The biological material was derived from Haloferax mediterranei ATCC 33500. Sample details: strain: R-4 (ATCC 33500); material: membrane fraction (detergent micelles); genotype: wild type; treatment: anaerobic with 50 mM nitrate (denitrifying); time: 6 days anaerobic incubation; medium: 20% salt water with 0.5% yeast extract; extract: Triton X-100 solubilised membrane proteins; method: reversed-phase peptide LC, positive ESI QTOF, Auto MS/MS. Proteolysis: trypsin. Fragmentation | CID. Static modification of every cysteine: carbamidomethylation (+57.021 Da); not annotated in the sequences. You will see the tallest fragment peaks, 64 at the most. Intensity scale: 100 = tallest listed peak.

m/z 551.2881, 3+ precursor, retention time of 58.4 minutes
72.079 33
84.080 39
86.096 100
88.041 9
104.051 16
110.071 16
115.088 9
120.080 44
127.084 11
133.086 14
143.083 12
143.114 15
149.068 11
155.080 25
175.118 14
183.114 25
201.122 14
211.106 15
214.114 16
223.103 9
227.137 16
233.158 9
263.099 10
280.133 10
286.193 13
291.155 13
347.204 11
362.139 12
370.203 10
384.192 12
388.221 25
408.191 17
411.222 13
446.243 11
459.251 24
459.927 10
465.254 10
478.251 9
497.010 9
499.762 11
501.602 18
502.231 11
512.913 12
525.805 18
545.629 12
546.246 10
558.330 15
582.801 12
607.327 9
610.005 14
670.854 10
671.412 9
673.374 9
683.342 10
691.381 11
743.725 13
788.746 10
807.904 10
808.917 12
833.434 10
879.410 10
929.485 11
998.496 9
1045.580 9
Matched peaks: 175.118 y1 +R; 347.204 y3 +AT; 525.805 y10++; 998.496 b10; 72.079 immonium V; 86.096 immonium L/I; 110.071 immonium H
Rank 1: AGALCEPLSVGIHATR, low, 55%